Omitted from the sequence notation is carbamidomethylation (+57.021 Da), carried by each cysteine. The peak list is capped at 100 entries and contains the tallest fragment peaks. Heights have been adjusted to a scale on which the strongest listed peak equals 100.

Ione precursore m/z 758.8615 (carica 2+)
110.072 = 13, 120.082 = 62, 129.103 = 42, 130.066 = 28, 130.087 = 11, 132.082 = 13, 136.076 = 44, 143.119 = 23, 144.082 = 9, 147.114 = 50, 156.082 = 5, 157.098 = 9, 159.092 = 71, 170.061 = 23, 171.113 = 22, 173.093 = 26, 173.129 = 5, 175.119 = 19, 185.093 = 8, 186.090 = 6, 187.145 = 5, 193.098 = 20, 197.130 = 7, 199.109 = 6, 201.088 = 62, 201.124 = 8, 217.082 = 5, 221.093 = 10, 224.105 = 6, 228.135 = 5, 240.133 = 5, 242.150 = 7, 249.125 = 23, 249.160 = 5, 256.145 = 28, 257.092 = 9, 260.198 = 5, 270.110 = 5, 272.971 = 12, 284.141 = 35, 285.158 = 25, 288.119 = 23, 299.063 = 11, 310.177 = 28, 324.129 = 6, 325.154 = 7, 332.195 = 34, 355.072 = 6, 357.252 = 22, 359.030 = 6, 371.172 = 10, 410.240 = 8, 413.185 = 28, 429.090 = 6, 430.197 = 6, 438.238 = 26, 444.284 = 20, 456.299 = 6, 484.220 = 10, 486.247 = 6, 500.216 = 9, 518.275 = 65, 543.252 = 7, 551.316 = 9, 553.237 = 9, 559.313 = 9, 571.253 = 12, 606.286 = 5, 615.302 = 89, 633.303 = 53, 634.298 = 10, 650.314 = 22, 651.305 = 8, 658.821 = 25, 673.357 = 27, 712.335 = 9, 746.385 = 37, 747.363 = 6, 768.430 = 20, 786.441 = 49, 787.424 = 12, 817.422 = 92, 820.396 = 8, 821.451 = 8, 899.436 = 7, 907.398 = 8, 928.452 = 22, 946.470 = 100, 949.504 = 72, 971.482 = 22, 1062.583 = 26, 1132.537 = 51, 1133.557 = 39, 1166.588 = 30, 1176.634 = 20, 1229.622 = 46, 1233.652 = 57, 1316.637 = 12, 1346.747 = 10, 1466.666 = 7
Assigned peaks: 147.11 y1 +K, 332.20 y3 +GQ, 518.28 y4 +W, 633.30 y5 +D, 746.39 y6 +L, 817.42 y7 +A, 946.47 y8 +E, 1132.54 y9 +W, 615.30 y10++ +P, 1316.64 y11 +S, 658.82 y11++, 201.09 b2 +AE, 288.12 b3 +S, 571.25 b5 +PW, 129.10 y1-H2O, 130.09 y1-NH3, 928.45 y8-H2O, 650.31 y11-NH3++, 270.11 b3-H2O, 553.24 b5-H2O, 173.09 a2, 157.10 internal-SP-CO, 185.09 internal-SP, 186.09 internal-GQ, 217.08 internal-ES, 256.15 internal-PW-CO, 284.14 internal-PW, 371.17 internal-SPW, 413.19 internal-PWE, 484.22 internal-PWEA, 500.22 internal-ESPW, 712.34 internal-PWEALD, 159.09 imm. W
Best candidate: AESPWEALDWGQK - confident, 99%
Modifications: none; Elemental formula: C69H97N17O22; Matched intensity: 49%; Backbone bonds with an ion: 10 of 12; Protein match: Pleckstrin homology domain-containing family M member 3 (PLEKHM3, Q6ZWE6); Measured neutral mass: 1515.708 Da; Order not shown by the fragments: A1-E2, G11-Q12

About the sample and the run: Sample source (organism): Homo sapiens. Proteins were cut into peptides with trypsin. Peptide fragmentation: HCD.